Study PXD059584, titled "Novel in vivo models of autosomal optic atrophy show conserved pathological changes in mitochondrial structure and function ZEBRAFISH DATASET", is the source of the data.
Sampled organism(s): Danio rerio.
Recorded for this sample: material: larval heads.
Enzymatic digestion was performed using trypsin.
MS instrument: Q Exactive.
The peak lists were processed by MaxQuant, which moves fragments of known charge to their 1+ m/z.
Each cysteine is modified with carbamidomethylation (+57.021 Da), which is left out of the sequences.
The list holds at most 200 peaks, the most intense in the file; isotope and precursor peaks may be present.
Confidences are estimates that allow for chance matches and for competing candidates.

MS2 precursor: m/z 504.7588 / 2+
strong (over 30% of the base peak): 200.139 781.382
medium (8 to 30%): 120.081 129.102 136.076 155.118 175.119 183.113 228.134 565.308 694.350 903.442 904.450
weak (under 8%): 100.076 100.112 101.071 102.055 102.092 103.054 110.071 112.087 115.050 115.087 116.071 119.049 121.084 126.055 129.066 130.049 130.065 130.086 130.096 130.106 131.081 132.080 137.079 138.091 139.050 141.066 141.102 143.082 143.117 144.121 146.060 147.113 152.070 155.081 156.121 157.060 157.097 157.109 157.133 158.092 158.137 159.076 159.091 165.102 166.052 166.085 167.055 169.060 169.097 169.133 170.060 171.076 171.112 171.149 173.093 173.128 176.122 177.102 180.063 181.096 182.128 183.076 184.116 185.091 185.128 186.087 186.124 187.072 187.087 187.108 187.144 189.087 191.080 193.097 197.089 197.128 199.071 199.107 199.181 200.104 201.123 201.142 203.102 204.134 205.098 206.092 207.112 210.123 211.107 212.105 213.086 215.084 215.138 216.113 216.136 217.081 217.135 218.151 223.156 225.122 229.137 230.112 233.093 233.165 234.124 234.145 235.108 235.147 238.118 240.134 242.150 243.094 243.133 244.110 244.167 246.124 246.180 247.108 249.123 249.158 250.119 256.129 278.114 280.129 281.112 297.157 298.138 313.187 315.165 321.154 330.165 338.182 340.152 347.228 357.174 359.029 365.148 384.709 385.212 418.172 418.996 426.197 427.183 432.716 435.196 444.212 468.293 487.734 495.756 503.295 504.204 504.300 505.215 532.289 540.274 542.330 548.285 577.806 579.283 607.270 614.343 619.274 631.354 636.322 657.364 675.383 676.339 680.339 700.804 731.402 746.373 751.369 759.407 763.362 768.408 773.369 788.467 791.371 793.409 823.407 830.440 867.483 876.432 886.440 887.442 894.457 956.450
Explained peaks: 175.119: y1 +R, 338.182: y2 +Y, 565.308: y4 +LN, 694.350: y5 +E, 781.382: y6 +S, 894.457: y7 +L, 228.134: b2 +NL, 315.165: b3 +S, 444.212: b4 +E, 157.109: y1-18, 158.092: y1-17, 321.154: y2-17, 435.196: y3-17, 548.285: y4-17, 676.339: y5-18, 210.123: b2-18, 211.107: b2-17, 297.157: b3-18, 298.138: b3-17, 426.197: b4-18, 427.183: b4-17, 200.139: a2, 495.756: parent-18(2+), 173.128: internal LS-28, 183.113: internal LS-18, 189.087: internal SE-28, 199.071: internal SE-18, 201.123: internal LS, 215.138: internal EL-28, 217.081: internal SE, 225.122: internal EL-18, 243.133: internal EL, 250.119: internal NY-28, 278.114: internal NY, 330.165: internal LSE, 357.174: internal ELN, 102.055: Imm-E, 112.087: Imm-R-17, 136.076: Imm-Y, 137.079: Imm-Y M+1, 176.122: y1 M+1, 184.116: internal LS-18 M+1, 201.142: a2 M+1, 229.137: b2 M+1
Sequence: NLSELNYR - very high, 99%
Modified residues: none
Molecular formula: C43H69N13O15
Share of listed intensity explained: 60%
Organism: Danio rerio
Precursor neutral mass: 1007.503 Da